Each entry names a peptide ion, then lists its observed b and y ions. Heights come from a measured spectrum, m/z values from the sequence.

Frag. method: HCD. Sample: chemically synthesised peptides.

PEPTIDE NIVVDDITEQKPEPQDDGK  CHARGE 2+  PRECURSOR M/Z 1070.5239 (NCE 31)
[204.134,24] <y2>
[228.134,82] <b2>
[319.161,24] <y3>
[327.203,79] <b3>
[426.271,12] <b4>
[434.188,6] <y4>
[656.325,21] <b6>
[659.299,79] <y6>
[742.865,3] <y13++>
[769.409,15] <b7>
[800.378,12] <y14++>
[857.892,18] <y15++>
[870.457,6] <b8>
[885.395,100] <y8>
[907.426,29] <y16++>
[956.960,44] <y17++>
[1013.490,32] <y9>
[1141.548,12] <y10>
[1270.591,12] <y11>
[1371.639,38] <y12>
[1481.748,6] <b13>
[1484.723,6] <y13>
[1714.777,12] <y15>

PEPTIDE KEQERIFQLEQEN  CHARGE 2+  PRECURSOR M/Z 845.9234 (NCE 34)
[133.061,97] <y1>
[258.145,11] <b2>
[262.103,29] <y2>
[386.203,5] <b3>
[390.162,27] <y3>
[466.253,18] <b7++>
[519.205,6] <y4>
[530.283,98] <b8++>
[586.825,69] <b9++>
[632.289,5] <y5>
[651.346,91] <b10++>
[671.347,55] <b5>
[715.375,58] <b11++>
[779.897,30] <b12++>
[784.431,32] <b6>
[931.500,64] <b7>
[1059.558,94] <b8>
[1172.642,69] <b9>
[1176.601,5] <y9>
[1301.685,100] <b10>
[1429.743,10] <b11>
[1433.702,7] <y11>

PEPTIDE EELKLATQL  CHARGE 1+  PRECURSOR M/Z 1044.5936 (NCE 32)
[259.092,100] <b2>
[372.177,40] <b3>
[500.271,32] <b4>
[613.356,95] <b5>
[673.424,26] <y6>
[684.393,46] <b6>
[785.440,17] <b7>
[786.508,9] <y7>
[913.499,16] <b8>

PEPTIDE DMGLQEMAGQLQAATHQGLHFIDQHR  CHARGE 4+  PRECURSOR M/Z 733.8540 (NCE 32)
[175.119,22] <y1>
[247.075,62] <b2>
[304.096,100] <b3>
[312.178,5] <y2>
[408.212,1] <y6++>
[417.180,15] <b4>
[440.236,35] <y3>
[463.237,2] <y11+++>
[476.741,9] <y7++>
[520.599,1] <y13+++>
[544.278,3] <y14+++>
[545.239,3] <b5>
[555.263,12] <y4>
[561.794,3] <y9++>
[586.964,2] <y15+++>
[624.659,7] <y16+++>
[625.823,7] <y10++>
[667.345,2] <y17+++>
[668.347,15] <y5>
[674.281,6] <b6>
[686.352,12] <y18+++>
[694.353,22] <y11++>
[710.031,15] <y19+++>
[744.876,24] <y12++>
[753.711,10] <y20+++>
[780.395,35] <y13++>
[793.384,1] <b22+++>
[796.726,5] <y21+++>
[805.322,2] <b7>
[815.416,20] <y6>
[815.914,60] <y14++>
[839.412,7] <y22+++>
[879.943,36] <y15++>
[936.485,43] <y16++>
[952.475,27] <y7>
[1000.514,7] <y17++>
[1029.025,40] <y18++>
[1064.543,30] <y19++>
[1065.559,15] <y8>
[1122.580,16] <y9>
[1130.064,14] <y20++>
[1194.585,7] <y21++>
[1250.639,10] <y10>
[1387.698,4] <y11>
[1488.745,2] <y12>
[1559.783,2] <y13>
[1630.820,2] <y14>

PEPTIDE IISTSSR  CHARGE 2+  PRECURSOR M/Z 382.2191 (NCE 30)
[175.119,16] <y1>
[227.175,8] <b2>
[349.183,3] <y3>
[450.231,5] <y4>
[537.263,100] <y5>
[650.347,20] <y6>